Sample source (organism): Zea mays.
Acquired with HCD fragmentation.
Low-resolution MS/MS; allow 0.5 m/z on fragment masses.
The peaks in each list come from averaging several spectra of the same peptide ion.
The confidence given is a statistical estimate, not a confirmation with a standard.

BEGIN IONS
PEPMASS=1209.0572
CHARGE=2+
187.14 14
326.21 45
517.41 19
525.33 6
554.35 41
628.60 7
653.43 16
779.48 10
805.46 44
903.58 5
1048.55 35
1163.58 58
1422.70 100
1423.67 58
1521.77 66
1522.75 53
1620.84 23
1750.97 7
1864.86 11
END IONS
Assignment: GVGEPLDEVVC(+57.02)VDQDC(+57.02)QGLTAR 90%
Chemical formula: C98H161N29O38S2 | Calculated monoisotopic mass: 2416.0999 Da | Backbone bonds with an ion: 8 of 21 | Order taken from the database: G1-L6, D7-E8, C11-V12, Q14-D15, C16-Q17, G18-R22
Assigned peaks: {"y12": 1422.70, "y13": 1521.77, "y10": 1163.58, "y12 iso1": 1423.67, "y13 iso1": 1522.75, "y7": 805.46, "y9": 1048.55, "y14": 1620.84, "y5": 517.41, "y16": 1864.86, "b8-H2O": 779.48, "y6-NH3": 628.60, "a6": 525.33, "y8-NH3": 903.58}